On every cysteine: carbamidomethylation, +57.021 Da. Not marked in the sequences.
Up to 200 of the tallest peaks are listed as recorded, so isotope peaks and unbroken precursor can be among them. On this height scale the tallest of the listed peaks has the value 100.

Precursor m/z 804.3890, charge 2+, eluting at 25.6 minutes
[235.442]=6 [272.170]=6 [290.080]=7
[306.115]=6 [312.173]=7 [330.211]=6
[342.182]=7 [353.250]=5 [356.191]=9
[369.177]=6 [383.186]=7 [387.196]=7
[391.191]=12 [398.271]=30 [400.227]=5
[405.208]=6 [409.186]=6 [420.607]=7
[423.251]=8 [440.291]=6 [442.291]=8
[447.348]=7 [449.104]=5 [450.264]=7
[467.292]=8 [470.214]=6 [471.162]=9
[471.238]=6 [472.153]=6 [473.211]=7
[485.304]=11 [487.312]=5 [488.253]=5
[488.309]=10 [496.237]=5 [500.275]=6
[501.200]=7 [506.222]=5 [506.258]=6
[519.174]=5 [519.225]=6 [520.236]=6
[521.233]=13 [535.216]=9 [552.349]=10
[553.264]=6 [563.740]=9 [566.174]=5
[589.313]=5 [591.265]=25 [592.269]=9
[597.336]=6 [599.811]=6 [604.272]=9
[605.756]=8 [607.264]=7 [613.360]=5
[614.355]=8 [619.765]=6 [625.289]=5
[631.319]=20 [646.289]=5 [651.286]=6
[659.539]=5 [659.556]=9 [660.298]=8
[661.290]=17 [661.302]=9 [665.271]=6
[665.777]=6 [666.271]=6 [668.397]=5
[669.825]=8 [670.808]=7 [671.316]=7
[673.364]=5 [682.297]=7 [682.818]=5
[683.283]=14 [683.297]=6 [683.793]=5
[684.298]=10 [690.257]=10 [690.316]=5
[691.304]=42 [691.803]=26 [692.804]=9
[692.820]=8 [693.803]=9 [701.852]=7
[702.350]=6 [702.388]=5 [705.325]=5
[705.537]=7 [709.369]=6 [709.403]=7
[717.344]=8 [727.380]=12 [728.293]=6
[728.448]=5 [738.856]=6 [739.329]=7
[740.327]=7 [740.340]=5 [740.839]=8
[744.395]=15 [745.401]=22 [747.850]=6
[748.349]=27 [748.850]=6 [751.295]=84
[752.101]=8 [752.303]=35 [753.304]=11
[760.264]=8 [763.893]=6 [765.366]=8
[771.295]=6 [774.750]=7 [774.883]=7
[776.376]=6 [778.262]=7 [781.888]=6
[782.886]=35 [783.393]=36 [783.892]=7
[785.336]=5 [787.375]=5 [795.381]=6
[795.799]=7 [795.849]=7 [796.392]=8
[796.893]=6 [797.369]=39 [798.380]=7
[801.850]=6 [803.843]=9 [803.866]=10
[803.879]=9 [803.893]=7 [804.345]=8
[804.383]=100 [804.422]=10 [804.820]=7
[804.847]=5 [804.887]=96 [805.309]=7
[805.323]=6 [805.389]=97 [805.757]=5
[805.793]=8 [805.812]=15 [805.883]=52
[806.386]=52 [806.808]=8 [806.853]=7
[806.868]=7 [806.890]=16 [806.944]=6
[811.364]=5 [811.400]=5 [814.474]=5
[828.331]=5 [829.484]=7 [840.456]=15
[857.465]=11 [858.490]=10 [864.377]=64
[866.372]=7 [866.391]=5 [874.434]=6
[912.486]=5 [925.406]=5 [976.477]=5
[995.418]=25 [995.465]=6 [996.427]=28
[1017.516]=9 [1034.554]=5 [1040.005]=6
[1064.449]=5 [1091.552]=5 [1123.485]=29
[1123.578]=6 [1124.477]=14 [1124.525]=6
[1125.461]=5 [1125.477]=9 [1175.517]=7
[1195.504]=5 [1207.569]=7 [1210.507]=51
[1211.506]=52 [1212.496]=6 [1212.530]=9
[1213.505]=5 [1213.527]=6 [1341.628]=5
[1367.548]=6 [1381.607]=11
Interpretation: not identified

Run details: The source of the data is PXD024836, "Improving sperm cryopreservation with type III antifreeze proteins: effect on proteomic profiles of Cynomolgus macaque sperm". The digestion used trypsin. Spectrometer: timsTOF Pro.